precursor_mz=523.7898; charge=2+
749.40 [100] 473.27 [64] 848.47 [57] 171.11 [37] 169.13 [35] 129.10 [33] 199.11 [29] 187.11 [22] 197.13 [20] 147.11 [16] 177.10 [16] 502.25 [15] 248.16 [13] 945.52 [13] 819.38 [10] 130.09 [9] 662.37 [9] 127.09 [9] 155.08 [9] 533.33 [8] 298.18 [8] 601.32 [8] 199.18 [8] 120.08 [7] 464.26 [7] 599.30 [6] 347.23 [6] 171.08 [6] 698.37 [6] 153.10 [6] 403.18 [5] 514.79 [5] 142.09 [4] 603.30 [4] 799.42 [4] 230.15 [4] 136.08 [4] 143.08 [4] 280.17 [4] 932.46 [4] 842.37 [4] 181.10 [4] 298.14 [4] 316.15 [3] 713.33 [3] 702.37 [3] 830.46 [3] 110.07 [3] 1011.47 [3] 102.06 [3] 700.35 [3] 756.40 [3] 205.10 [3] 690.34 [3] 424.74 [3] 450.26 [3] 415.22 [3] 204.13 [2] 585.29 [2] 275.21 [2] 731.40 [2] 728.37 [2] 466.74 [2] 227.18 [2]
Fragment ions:
ion	m/z
y1	147.11
y2	248.16
y3	347.23
y4	533.33
y5	662.37
y6	749.40
y7	848.47
y7++	424.74
y8	945.52
y8++	473.27
b2	199.11
b3	298.18
b6	700.35
b7	799.42
y1-H2O	129.10
y1-NH3	130.09
y2-H2O	230.15
y6-H2O	731.40
y7-H2O	830.46
y8-H2O++	464.26
b2-H2O	181.10
b3-H2O	280.17
a2	171.11
precursor-H2O++	514.79
internal-PV-CO	169.13
internal-VS	187.11
internal-PV	197.13
internal-EK[Carboxymethyl]-H2O	298.14
internal-EK[Carboxymethyl]	316.15
internal-SEK[Carboxymethyl]	403.18
internal-EK[Carboxymethyl]V	415.22
internal-VSEK[Carboxymethyl]	502.25
internal-PVSEK[Carboxymethyl]	599.30
internal-PVSEK[Carboxymethyl]V	698.37
Imm-E	102.06
Best hit: TPVSEK[Carboxymethyl]VTK, probability 75%
Precursor neutral mass: 1045.565 Da

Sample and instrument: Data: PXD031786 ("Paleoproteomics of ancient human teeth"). The sample was prepared from Homo sapiens. Proteins briefly migrated on SDS-PAGE, excised as a single band, cysteines alkylated, trypsin digested; label-free shotgun LC-MS/MS on an Orbitrap Exploris 480. Sample conditions: material: ancient tooth. The digest was prepared with trypsin. Instrument = Orbitrap Exploris 480.